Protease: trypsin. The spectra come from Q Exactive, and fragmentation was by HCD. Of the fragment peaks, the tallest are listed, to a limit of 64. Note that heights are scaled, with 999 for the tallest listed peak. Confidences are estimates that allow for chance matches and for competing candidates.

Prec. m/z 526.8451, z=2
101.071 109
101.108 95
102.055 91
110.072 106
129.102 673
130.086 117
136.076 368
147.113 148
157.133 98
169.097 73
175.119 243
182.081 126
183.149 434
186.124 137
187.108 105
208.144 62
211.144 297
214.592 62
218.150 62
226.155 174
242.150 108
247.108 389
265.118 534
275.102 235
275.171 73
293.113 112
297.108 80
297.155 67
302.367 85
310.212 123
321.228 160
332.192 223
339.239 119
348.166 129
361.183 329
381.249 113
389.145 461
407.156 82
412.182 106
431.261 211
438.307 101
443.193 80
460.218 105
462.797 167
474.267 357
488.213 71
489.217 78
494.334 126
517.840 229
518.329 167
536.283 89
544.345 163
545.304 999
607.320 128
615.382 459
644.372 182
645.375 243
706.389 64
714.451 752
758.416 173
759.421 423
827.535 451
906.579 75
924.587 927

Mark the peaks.
y1 (147.113), y2 (218.150), y3 (275.171), y4 (332.192), y5 (431.261), y6 (544.345), y7 (615.382), y8 (714.451), y9 (827.535), y10 (924.587), y10 2+ (462.797), b2 (226.155), b3 (339.239), b4 (438.307), b10 (906.579), y1-H2O (129.102), y1-NH3 (130.086), b2-H2O (208.144), b3-H2O (321.228), b8-NH3 2+ (381.249), a1 (101.108), precursor-H2O 2+ (517.840), precursor-NH3 2+ (518.329), PIV internal (310.212), PIVAI internal (494.334)

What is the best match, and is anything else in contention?
KPIVAIVGGAK (0.99)
Apparently also in the isolation window: EYNVALGER [z=2] - y1 (175.119), b2 (293.113), y3 (361.183), b3 (407.156), y4 (474.267), y5 (545.304), y6 (644.372), y7 (758.416)